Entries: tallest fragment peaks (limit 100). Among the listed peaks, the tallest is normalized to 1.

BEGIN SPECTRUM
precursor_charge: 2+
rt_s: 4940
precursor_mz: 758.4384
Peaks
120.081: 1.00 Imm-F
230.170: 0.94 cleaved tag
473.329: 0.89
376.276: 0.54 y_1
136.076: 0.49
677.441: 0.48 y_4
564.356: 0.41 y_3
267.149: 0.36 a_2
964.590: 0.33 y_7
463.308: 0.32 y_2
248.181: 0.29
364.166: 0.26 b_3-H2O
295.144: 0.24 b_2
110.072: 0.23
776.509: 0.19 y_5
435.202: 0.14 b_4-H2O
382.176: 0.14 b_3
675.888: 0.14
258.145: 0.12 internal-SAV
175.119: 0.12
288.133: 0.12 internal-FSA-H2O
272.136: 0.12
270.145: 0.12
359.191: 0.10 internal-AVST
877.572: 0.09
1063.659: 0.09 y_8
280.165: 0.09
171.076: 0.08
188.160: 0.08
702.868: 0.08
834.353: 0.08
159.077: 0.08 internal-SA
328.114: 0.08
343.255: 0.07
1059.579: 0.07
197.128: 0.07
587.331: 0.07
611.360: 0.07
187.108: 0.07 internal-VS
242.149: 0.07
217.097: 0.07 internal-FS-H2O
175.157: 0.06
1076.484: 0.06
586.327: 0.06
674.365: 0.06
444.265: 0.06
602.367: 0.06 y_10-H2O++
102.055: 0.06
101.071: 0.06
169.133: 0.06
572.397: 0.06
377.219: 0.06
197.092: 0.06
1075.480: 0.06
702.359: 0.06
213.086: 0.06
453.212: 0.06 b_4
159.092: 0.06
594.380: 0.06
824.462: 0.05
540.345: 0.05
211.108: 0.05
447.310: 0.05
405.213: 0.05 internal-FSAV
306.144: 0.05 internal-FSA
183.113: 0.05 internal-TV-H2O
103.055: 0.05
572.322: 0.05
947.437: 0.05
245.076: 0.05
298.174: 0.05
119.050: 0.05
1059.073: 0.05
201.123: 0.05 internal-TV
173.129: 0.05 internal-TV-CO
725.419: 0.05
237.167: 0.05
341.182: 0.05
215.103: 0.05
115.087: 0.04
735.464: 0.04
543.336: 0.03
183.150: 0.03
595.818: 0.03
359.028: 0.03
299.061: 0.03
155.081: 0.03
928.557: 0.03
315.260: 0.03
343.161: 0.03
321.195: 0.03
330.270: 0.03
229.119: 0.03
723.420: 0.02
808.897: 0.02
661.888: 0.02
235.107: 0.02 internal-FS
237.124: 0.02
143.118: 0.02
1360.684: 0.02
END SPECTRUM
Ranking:
  FFSAVSTVLTSK[TMT6plex]	near certain, 99%
Modifications: a TMT 6/10/11-plex tag on K12 | Elemental formula: C68[13C]4H115N14[15N]O20 | Calculated mass: 1514.8547 Da | Precursor error: +5.0 ppm | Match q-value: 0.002 | Measured neutral mass: 1514.862 Da

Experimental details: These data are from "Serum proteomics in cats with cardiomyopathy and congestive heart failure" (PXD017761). This sample is of Felis catus origin. The study looks for serum protein biomarkers of feline primary cardiomyopathy with congestive heart failure. Serum from cats with cardiomyopathy and congestive heart failure, cats with asymptomatic cardiomyopathy and healthy cats was compared by TMT-based quantitative proteomics. Each run is a TMT sixplex pool of five samples plus a pooled internal standard. Sample conditions: material: serum. The enzyme used for digestion was trypsin. MS used: Q Exactive.